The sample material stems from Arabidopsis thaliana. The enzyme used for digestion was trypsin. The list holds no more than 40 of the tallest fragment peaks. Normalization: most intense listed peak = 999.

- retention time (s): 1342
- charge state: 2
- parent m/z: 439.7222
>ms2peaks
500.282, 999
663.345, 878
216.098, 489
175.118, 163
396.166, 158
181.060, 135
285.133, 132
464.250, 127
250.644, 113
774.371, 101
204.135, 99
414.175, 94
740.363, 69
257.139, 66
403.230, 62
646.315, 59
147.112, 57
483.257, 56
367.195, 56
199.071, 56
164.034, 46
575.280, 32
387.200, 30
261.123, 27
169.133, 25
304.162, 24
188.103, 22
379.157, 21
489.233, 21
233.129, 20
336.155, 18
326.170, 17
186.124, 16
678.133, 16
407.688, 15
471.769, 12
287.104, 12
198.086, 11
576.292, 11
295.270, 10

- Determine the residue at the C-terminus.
  R, arginine.

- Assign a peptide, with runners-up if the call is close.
  SQYPVER
ID confidence: 99%

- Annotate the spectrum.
  175.12 y_1, 188.10 a_2, 198.09 b_2-H2O, 199.07 b_2-NH3, 216.10 b_2, 233.13 int YP-CO, 250.64 y_4²⁺, 261.12 int YP, 304.16 y_2, 326.17 int PVE, 379.16 b_3, 387.20 y_6-H2O²⁺, 403.23 y_3, 483.26 y_4-NH3, 489.23 int YPVE, 500.28 y_4, 575.28 b_5, 646.32 y_5-NH3, 663.35 y_5, 774.37 y_6-NH3

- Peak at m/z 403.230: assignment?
  m/z 403.230 represents y_3, namely the last 3 residues (VER), charge 1+.

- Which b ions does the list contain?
  b2, b3 and b5.